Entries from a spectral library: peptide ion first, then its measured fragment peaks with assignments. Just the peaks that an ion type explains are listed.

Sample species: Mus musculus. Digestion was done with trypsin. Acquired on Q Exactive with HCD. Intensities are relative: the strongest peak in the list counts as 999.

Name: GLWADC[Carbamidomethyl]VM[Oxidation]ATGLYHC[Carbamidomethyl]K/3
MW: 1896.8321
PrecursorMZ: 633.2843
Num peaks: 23
133.042 34 imm(C(cam))
136.075 225 imm(Y)
143.117 476 a2
147.112 155 y1
155.080 34 int AT-H2O
159.091 999 imm(W)
171.112 122 b2
173.091 56 int AT
276.064 84 int DC[Carbamidomethyl]
307.142 198 y2
347.100 83 int ADC[Carbamidomethyl]
357.189 80 b3
375.131 31 int DC[Carbamidomethyl]V
444.200 213 y3
607.264 154 y4
735.812 71 y12++
771.333 68 y13++
777.366 260 y6
878.414 258 y7
949.453 236 y8
1032.482 152 y9-CH4SO
1096.493 162 y9
1131.558 62 y10-CH4SO
Reliability: almost certain, 99%

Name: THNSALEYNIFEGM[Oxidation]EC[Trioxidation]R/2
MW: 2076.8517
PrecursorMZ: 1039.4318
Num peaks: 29
175.118 999 y1
239.113 492 b2
273.118 37 int NSA
326.111 491 y2
353.155 136 b3
437.143 574 y3-H2O
440.188 67 b4
455.154 168 y3
493.213 166 b5-H2O
511.221 215 b5
538.195 64 y4-CH4SO
595.211 362 y5-CH4SO
606.298 42 b6-H2O
624.307 281 b6
641.201 58 y5-H2O
659.209 786 y5
735.332 45 b7-H2O
753.352 279 b7
770.240 263 y6-H2O
788.253 57 y6
871.324 190 y7-CH4SO
916.420 228 b8
935.319 393 y7
1030.449 277 b9
1048.418 65 y8
1126.522 64 b10-NH3
1143.538 235 b10
1290.592 59 b11
1419.660 132 b12
Reliability: highly likely, 90%

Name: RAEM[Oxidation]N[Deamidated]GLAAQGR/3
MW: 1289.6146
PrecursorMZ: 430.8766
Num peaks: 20
101.071 157 imm(Q)
102.055 264 imm(E)
112.087 151 imm(R-NH3)
158.092 149 y1-NH3
175.119 582 y1
228.145 117 b2
232.140 163 y2
257.123 84 int AQG
343.172 63 y3-NH3
357.188 214 b3
360.198 364 y3
414.209 122 y4-NH3
502.272 999 y5
504.222 166 b4
612.271 210 b6-CH4SO
615.357 107 y6
648.277 125 a6
676.268 705 b6
771.341 97 b7-H2O
789.354 233 b7
Reliability: highly likely, 95%